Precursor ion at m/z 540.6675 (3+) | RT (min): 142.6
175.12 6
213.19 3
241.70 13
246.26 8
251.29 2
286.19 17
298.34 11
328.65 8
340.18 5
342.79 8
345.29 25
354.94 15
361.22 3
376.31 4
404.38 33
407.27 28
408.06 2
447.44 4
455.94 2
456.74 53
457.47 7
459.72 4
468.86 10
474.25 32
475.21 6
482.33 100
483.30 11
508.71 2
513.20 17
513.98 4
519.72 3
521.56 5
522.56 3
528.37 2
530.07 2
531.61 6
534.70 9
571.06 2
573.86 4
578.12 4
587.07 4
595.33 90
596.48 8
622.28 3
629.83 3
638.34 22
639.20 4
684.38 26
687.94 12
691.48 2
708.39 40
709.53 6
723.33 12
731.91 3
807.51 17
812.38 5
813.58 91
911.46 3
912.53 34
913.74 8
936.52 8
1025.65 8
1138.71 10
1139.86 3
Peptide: [+229.1629]-MLPIEVLLHVAR
Est. probability: 99%
Monoisotopic mass: 1618.9796 Da; Precursor mass error: +0.7 ppm; Matched intensity: 88%; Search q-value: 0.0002; From protein: Short chain dehydrogenase (PAPYR_3278, A0ABQ8UN79); Stretches of unproven order: none
Peak assignments: y1 175.12; y4(2+) 241.70; y2 246.26; b3(2+) 286.19; y5(2+) 298.34; b4(2+) 342.79; y3 345.29; y6(2+) 354.94; b1 361.22; y7(2+) 404.38; b5(2+) 407.27; b6(2+) 456.74; y8-H2O(2+) 459.72; y8(2+) 468.86; b2 474.25; b2 iso1 475.21; y4 482.33; y4 iso1 483.30; b7(2+) 513.20; precursor-H2O(3+) 534.70; y10(2+) 573.86; y5 595.33; y5 iso1 596.48; b9(2+) 638.34; b4 684.38; b10(2+) 687.94; y6 708.39; y6 iso1 709.53; b11(2+) 723.33; y7 807.51; b5 813.58; b6 912.53; y8 936.52; b7 1025.65; b8 1138.71; b8 iso1 1139.86

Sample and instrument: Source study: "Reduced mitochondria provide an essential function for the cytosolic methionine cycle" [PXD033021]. The sample analysed here came from Paratrimastix pyriformis. Experimental condition: material: cells; tmt channels: differential centrifugation subcellular fractions (LOPIT). Cleavage enzyme: trypsin. The fragmentation method was CID, and the measurements were made on Orbitrap Fusion. Fragments were measured at unit resolution, so match them within 0.5 m/z.